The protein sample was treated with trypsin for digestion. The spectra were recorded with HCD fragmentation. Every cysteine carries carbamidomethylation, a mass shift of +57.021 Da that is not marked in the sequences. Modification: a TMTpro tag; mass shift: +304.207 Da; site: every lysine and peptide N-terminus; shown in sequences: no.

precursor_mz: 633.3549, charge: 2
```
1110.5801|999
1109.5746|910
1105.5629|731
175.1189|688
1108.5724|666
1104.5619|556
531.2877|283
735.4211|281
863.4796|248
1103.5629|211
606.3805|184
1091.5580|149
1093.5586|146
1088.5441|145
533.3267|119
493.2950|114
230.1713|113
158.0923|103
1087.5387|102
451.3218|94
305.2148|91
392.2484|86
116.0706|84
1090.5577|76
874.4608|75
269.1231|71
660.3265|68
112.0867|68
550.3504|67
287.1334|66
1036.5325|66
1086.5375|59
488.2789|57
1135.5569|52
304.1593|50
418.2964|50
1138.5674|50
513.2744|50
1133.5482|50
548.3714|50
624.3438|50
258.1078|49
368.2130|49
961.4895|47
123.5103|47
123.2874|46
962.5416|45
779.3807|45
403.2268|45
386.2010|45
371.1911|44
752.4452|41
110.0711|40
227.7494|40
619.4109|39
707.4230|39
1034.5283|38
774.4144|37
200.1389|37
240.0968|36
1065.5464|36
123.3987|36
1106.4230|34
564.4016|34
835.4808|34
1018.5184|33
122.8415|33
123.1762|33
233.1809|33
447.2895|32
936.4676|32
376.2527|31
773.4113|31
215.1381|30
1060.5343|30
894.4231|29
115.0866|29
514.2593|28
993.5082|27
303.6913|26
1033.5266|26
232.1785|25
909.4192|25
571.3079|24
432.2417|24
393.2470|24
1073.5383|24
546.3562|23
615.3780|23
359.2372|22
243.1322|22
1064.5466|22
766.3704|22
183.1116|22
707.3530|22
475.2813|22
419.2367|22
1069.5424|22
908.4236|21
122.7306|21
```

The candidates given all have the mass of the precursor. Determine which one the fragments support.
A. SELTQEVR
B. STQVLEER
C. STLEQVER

Option C. Matched b and y ions stand at 7 for A, 7 for B and 13 for C.

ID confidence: 0.99
Fragment assignments:
mz,ion
112.09,imm. R-NH3
158.09,y1-NH3
175.12,y1
287.13,y2-NH3
304.16,y2
305.21,whole tag
371.19,int. LEQ
386.20,y3-NH3
392.25,b1
403.23,y3
475.28,b2-H2O
493.30,b2
513.27,y4-H2O
514.26,y4-NH3
531.29,y4
606.38,b3
624.34,precursor-H2O 2+
660.33,y5
707.42,a4
735.42,b4
773.41,y6
835.48,a5
863.48,b5
874.46,y7
962.54,b6